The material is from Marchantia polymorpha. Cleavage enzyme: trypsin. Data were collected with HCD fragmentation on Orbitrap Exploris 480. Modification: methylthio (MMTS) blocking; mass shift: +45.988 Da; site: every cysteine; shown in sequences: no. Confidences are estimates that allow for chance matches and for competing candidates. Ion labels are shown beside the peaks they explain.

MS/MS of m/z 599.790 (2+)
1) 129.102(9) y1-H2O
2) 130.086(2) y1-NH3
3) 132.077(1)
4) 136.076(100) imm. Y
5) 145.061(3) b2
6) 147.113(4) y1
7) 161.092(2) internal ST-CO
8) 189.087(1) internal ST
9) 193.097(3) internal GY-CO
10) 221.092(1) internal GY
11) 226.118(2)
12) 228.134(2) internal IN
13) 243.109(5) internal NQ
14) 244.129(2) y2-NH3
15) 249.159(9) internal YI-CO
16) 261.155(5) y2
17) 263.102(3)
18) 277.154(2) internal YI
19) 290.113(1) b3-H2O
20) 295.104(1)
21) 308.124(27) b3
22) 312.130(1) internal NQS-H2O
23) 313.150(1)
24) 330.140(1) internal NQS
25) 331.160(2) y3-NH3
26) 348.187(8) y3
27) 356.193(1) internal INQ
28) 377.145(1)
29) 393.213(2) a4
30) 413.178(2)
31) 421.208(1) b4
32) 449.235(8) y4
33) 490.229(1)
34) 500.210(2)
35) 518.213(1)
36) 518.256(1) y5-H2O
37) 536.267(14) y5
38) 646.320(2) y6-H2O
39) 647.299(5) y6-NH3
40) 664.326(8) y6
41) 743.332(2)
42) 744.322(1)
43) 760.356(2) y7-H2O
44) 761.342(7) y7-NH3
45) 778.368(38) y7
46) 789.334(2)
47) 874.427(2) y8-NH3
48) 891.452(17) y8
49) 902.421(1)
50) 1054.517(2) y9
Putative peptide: SGYINQSTSNK
P(correct): 0.90
Mods: none; Chemical formula: C49H79N15O20; Monoisotopic mass: 1197.5626 Da; Intensity explained: 93%; Backbone bonds with an ion: 9 of 10; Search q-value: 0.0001; Taxon: Marchantia polymorpha; Neutral mass: 1197.565 Da; Order not fixed by the main ion series: S1-G2